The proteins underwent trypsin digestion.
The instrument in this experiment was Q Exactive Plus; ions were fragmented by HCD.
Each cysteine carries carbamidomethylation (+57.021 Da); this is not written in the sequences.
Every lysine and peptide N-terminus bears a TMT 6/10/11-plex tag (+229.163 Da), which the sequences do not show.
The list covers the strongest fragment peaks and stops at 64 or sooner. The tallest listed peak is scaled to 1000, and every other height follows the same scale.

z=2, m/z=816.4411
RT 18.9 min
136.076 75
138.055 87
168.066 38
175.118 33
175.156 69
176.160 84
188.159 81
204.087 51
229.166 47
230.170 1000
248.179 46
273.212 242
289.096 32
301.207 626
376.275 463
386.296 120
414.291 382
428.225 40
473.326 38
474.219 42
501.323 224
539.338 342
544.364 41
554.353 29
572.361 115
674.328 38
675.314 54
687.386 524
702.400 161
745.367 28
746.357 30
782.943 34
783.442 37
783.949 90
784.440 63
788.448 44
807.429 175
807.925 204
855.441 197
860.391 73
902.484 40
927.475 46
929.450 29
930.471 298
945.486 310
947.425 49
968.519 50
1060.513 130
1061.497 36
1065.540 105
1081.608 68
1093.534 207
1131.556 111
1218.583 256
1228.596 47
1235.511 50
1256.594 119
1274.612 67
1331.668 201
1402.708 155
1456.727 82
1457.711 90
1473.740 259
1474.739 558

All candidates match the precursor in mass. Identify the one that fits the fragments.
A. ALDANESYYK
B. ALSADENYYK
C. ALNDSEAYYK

The answer is B, ALSADENYYK. Matching the b and y ions to the spectrum gives 10 for A, 16 for B and 11 for C.

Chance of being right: 99%
Assignments: y1 376.275 | y2 539.338 | y3 702.400 | y5 945.486 | y6 1060.513 | y7 1131.556 | y8 1218.583 | y9 1331.668 | b1 301.207 | b2 414.291 | b3 501.323 | b4 572.361 | b5 687.386 | b7 930.471 | b8 1093.534 | b9 1256.594 | y5-H2O 927.475 | b4-H2O 554.353 | a1 273.212 | a2 386.296 | a3 473.326 | a4 544.364 | a8 1065.540 | a9 1228.596 | precursor-H2O++ 807.429 | precursor-NH3++ 807.925 | Imm-Y 136.076 | whole tag 230.170